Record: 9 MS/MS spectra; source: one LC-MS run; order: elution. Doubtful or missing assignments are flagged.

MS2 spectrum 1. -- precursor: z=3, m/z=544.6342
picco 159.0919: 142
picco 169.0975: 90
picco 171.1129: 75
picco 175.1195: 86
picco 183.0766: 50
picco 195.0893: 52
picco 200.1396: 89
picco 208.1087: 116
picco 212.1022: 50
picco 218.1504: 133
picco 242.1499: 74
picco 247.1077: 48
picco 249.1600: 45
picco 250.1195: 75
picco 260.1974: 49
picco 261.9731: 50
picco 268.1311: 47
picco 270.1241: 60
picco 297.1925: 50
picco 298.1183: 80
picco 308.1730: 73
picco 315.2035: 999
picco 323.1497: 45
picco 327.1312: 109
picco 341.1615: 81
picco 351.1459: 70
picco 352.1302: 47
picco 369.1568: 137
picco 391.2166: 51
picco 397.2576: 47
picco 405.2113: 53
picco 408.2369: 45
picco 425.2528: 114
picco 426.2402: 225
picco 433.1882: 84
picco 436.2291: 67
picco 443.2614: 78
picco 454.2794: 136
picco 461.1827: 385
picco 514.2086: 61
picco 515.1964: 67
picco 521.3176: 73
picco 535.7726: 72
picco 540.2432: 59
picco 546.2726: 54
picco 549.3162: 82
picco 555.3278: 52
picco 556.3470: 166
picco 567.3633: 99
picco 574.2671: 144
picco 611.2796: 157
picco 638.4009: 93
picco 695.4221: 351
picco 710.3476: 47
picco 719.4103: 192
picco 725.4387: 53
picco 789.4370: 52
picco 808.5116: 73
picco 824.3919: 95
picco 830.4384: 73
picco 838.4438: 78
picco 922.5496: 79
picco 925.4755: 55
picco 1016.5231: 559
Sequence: [Acetyl]-NKPNDVNLGAIGHLK
Match confidence: 90%
Theoretical neutral mass: 1630.8791 Da; Backbone bonds with an ion: 9 of 14
Fragment annotation:
695.42 y7
611.28 b5
454.28 y4
567.36 y5
824.39 b7
638.40 y6
922.55 y9
808.51 y8
260.20 y2
268.13 b2-NH3
397.26 y3
710.35 b6

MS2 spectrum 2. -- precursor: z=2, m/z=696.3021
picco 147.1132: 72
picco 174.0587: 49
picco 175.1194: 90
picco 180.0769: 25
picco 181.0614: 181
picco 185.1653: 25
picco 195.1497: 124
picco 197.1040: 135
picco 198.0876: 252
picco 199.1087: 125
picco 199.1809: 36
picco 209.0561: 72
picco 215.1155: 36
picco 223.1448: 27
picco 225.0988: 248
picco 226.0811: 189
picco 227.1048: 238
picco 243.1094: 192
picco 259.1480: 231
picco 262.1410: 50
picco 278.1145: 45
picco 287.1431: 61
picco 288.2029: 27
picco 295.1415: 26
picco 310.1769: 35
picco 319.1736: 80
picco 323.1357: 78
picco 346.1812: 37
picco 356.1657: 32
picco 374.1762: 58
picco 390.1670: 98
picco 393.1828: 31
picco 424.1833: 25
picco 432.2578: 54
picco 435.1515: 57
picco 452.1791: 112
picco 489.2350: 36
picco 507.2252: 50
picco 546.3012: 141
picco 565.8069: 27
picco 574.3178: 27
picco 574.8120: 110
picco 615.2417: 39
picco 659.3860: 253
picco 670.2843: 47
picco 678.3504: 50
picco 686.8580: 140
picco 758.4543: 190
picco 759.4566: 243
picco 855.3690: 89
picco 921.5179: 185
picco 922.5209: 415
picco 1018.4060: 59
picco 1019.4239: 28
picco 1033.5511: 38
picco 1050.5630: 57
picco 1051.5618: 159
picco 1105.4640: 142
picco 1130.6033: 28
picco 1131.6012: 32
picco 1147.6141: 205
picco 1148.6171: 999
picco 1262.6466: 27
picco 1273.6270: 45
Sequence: [Acetyl]-MLSYGQYNMDK
Match confidence: 40%
Also possible: none of these 60%
Fragment annotation:
259.15 a2
1105.46 y9
855.37 y7
147.11 y1
287.14 b2
374.18 b3
507.23 y4
262.14 y2
174.06 b1
670.28 y5
346.18 a3
356.17 b3-H2O
393.18 y3

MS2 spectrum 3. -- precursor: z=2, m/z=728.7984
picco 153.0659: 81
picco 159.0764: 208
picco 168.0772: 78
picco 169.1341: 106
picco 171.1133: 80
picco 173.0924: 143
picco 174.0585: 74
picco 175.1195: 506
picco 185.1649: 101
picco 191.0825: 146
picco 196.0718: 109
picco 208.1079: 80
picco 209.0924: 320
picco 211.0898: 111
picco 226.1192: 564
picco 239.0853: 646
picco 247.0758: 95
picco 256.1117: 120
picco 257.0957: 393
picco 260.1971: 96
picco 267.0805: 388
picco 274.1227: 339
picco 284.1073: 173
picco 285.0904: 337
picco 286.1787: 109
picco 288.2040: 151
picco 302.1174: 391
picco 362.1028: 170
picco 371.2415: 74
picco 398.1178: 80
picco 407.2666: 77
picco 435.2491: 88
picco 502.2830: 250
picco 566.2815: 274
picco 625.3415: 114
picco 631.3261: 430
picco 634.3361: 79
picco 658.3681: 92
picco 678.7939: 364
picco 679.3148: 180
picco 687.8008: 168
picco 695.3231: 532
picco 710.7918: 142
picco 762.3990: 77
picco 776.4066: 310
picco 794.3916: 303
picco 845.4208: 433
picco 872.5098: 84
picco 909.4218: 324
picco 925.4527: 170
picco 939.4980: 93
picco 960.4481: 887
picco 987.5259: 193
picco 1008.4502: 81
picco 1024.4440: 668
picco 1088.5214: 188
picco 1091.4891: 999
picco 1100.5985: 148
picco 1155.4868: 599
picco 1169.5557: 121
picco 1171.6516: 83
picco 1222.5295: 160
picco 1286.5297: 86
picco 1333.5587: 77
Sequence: [Acetyl]-QMMDDVEMM[Oxidation]IR
Match confidence: 45%
Also possible: [Acetyl]-QMMDDVEM[Oxidation]MIR 35%; none of these 20%
The site of the modification is ambiguous.
Fragment annotation (best match):
1091.49 y9-CH4SO
960.45 y8-CH4SO
1024.44 y8
1155.49 y9
695.32 y5
175.12 y1
845.42 y7-CH4SO
631.33 y5-CH4SO
302.12 b2
274.12 a2
285.09 b2-NH3
909.42 y7
794.39 y6
566.28 y4
502.28 y4-CH4SO
284.11 b2-H2O
362.10 internal MDD
1222.53 y10-CH4SO
288.20 y2
1286.53 y10
371.24 y3-CH4SO

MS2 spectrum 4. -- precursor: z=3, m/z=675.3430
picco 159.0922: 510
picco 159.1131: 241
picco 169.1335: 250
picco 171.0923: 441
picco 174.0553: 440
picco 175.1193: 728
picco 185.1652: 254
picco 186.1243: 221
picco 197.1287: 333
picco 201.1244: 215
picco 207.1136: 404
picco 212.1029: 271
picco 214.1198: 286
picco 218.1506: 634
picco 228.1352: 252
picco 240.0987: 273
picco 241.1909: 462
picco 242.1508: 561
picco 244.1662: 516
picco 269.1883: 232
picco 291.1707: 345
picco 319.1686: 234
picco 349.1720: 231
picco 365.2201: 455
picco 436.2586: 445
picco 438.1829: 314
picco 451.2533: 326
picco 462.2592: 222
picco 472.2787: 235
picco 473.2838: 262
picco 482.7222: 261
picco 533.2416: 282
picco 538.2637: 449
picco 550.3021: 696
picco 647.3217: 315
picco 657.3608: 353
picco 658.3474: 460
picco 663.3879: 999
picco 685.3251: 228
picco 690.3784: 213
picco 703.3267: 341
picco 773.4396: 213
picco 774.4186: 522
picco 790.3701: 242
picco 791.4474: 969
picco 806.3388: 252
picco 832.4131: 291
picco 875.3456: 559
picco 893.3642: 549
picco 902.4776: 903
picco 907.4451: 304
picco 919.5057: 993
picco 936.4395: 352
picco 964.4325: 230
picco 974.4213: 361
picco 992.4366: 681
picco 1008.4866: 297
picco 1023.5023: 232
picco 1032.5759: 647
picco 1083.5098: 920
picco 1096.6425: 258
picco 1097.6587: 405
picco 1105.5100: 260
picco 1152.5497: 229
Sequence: AW[Dioxidation]KDGSESVLQQLNAFAK
Match confidence: 85%
Also possible: none of these 15%
Theoretical neutral mass: 2023.0011 Da; Backbone bonds with an ion: 11 of 17
Fragment annotation:
663.39 y6
919.51 y8
791.45 y7
902.48 y8-NH3
550.30 y5
992.44 b9
218.15 y2
242.15 internal LQ
893.36 b8
774.42 y7-NH3
159.09 Imm-W
365.22 y3
436.26 y4
974.42 b9-H2O
438.18 b8-H2O(2+)
533.24 b4
1105.51 b10
806.34 b7
228.14 internal LN
201.12 y2-NH3

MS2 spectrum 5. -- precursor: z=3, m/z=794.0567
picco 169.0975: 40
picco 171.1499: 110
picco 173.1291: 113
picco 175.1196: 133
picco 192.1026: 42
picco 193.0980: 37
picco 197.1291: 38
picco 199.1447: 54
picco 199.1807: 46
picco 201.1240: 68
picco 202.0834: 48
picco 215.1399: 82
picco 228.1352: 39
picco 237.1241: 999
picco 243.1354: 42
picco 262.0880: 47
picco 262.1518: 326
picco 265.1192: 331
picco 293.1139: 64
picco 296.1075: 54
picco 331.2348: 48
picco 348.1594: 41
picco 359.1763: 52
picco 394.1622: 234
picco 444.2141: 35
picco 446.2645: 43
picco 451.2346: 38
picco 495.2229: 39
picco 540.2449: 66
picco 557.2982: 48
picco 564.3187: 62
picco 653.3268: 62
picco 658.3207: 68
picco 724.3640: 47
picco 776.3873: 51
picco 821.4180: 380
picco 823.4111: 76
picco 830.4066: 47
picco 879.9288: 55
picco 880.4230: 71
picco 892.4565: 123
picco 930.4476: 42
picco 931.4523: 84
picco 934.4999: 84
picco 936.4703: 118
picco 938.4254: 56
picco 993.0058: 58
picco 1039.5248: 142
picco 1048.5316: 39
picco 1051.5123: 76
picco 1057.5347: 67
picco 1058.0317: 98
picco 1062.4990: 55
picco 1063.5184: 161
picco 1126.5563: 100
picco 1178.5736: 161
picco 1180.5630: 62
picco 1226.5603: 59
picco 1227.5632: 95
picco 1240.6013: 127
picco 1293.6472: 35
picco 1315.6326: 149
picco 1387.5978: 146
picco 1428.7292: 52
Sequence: TYEILNSELHDELPALYDSR picked at isotope +2
Match confidence: 99%
Theoretical neutral mass: 2377.1438 Da; Backbone bonds with an ion: 15 of 19
Fragment annotation:
237.12 a2
821.42 b7
265.12 b2
262.15 y2
394.16 b3
1178.57 y10
1063.52 b9
1315.63 b11
175.12 y1
936.47 y16(2+)
1058.03 y18(2+)+i
934.50 y8
215.14 internal EI-CO
880.42 y15(2+)+i
658.32 b11(2+)
1057.53 y18(2+)
540.24 y4
293.11 internal YE
653.33 y5
993.01 y17(2+)
879.93 y15(2+)
1428.73 y12
202.08 internal NS
724.36 y6
243.14 internal EI
169.10 internal PA
228.14 internal LN
1048.53 y18-H2O(2+)
495.22 internal ELHD
444.21 internal LNSE

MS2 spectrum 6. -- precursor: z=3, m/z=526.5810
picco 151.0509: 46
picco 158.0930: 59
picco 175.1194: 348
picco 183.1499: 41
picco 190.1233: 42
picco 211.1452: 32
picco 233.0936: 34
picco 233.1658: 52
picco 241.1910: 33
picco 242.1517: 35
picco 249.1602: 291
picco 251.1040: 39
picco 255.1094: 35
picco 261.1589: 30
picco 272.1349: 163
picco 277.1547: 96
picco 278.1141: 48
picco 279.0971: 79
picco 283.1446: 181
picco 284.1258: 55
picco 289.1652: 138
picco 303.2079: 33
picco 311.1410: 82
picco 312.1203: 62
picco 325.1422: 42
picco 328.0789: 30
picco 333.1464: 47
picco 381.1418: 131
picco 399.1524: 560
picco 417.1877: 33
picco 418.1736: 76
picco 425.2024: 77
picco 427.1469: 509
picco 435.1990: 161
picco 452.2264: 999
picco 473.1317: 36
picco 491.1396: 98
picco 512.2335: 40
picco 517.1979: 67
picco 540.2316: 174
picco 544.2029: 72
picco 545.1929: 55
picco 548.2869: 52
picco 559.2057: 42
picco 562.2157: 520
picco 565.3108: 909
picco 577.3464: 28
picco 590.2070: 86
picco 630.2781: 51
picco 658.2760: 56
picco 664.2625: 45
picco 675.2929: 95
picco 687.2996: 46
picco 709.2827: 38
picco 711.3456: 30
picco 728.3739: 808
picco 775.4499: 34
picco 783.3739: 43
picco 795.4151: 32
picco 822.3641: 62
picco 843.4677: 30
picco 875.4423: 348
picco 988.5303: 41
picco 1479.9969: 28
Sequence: YDN[Ammonia-loss]DVLFYIYNR
Match confidence: 75%
Also possible: none of these 25%
Fragment annotation:
452.23 y3
565.31 y4
728.37 y5
562.22 a5
427.15 internal DN[Ammonia-loss]DV
175.12 y1
875.44 y6
249.16 internal YI-CO
283.14 internal FY-CO
272.13 y2-NH3
435.20 y3-NH3
289.17 y2
491.14 b4
277.15 internal YI
590.21 b5
311.14 internal FY
279.10 b2
425.20 internal N[Ammonia-loss]DVL
312.12 internal N[Ammonia-loss]DV
158.09 y1-NH3
233.17 internal LF-CO
548.29 y4-NH3
278.11 internal YN
988.53 y7
251.10 a2
473.13 b4-H2O
711.35 y5-NH3
328.08 internal DN[Ammonia-loss]D
261.16 internal LF

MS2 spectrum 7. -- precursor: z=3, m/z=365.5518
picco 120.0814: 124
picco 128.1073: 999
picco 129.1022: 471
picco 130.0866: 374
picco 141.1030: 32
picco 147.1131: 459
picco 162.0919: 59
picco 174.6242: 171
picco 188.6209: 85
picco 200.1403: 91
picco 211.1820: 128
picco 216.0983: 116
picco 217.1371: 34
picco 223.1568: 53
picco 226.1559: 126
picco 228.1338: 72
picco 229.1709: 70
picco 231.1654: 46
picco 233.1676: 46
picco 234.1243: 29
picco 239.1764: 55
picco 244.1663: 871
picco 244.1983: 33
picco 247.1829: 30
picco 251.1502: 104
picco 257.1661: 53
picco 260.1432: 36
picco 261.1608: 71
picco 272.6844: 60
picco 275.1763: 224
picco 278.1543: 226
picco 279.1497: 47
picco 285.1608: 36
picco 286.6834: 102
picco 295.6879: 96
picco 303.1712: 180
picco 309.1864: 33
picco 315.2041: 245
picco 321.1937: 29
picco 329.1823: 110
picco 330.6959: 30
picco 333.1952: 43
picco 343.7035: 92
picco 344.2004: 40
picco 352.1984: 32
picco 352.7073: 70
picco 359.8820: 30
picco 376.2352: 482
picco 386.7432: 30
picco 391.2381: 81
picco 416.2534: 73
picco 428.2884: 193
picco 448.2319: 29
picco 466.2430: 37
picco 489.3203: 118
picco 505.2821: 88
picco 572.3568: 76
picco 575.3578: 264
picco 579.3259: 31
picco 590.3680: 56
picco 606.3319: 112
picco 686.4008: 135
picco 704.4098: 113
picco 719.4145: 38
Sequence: [Delta:H(2)C(2)]-VIHLTNLMK
Match confidence: 90%
Theoretical neutral mass: 1093.6318 Da; Backbone bonds with an ion: 7 of 8
Fragment annotation:
376.24 b3
129.10 y1-H2O
147.11 y1
130.09 y1-NH3
278.15 y2
686.40 b6-H2O
211.18 a2
489.32 b4
704.41 b6
606.33 y5
329.18 internal LTN
286.68 b5-H2O(2+)
295.69 b5(2+)
343.70 b6-H2O(2+)
505.28 y4
188.62 b3(2+)
391.24 y3
572.36 b5-H2O
352.71 b6(2+)
590.37 b5
239.18 b2
719.41 y6
466.24 internal HLTN
260.14 y2-H2O
352.20 internal HLT

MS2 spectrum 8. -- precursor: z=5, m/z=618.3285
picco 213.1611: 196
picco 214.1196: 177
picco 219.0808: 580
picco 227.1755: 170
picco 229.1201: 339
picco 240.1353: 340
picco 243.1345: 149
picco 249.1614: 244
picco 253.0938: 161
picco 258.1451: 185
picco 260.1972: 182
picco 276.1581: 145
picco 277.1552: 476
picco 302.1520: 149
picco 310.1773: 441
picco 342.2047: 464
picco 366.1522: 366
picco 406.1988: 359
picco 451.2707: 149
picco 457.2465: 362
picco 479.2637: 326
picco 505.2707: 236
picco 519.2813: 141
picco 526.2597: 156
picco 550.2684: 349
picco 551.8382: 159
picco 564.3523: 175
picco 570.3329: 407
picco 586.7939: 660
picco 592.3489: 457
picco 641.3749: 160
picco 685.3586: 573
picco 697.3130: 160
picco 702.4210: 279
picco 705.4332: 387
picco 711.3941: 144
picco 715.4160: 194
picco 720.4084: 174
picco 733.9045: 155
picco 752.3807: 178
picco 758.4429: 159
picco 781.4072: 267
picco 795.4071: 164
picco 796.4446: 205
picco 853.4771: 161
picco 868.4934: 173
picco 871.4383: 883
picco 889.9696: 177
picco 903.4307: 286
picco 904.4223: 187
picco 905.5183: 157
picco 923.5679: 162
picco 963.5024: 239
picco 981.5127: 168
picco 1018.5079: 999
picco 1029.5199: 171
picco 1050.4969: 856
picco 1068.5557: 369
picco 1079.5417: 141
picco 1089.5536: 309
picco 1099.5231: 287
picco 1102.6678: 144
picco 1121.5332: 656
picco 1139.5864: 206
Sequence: LLDHILQPTMFEDIKEIAK[Carbamidomethyl]EYNIEK
Match confidence: 15%
Also possible: LLDHILQPTMFEDIK[Carbamidomethyl]EIAKEYNIEK 15%; none of these 70%
The site of the modification is ambiguous.
Fragment annotation (best match):
342.20 b3
592.35 b5
705.43 b6
240.14 b4(2+)
479.26 b4
963.50 y15(2+)
258.15 y2-H2O
752.38 y18(3+)
889.97 y14(2+)
564.35 a5
227.18 b2
451.27 a4
276.16 y2
711.39 y11(2+)
1079.54 y17(2+)

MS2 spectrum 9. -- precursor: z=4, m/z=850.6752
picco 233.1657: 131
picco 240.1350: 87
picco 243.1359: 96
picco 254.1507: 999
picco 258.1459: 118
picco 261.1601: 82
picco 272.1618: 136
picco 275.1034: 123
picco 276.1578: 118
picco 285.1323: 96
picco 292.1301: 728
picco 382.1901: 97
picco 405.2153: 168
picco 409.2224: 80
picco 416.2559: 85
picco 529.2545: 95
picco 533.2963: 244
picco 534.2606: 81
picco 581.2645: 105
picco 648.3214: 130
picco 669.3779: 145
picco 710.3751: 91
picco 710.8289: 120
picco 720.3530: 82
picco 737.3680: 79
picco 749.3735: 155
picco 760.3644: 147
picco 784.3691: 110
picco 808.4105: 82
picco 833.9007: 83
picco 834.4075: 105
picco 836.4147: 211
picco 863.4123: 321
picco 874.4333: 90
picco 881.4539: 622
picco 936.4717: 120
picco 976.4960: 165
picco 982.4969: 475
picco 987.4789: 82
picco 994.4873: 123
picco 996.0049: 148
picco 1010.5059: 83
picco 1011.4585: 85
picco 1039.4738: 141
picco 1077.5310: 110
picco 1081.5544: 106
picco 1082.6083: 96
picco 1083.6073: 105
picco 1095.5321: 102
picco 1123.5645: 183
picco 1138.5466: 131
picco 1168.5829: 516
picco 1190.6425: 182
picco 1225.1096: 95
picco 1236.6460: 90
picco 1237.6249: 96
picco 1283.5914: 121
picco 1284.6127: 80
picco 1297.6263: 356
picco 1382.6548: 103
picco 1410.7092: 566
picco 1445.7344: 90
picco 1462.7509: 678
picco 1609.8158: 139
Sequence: ATVVGTN[Deamidated]GHITIEDPFHFPEIFINTDGTVEK
Match confidence: 85%
Also possible: none of these 15%
Theoretical neutral mass: 3398.6671 Da; Backbone bonds with an ion: 14 of 30; Protein match: Trans-1,2-dihydrobenzene-1,2-diol dehydrogenase (A0A8R1WMI4); Organism: Bombyx mori
Fragment annotation:
254.15 b3-H2O
1462.75 y13
863.41 y8
533.30 y5
1123.56 y10
976.50 y9
749.37 y7
996.00 y17(2+)
1609.82 y14
272.16 b3
648.32 y6
258.15 y2-H2O
276.16 y2
382.19 internal PFH
1225.11 y21(2+)
529.25 internal PFHF
1445.73 y13-NH3
1236.65 y11
1010.51 y27(3+)
987.48 y17-NH3(2+)
409.22 internal GHIT

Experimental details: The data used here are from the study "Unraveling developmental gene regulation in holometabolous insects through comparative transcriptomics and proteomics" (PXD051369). The biological source of the sample is Bombyx mori. Conditions of this sample: material: whole animal; time: pupa, day 3 post-pupation; stage: pupa. Enzymatic digestion was performed using trypsin. Acquisition details: instrument Orbitrap Exploris 480, fragmentation HCD.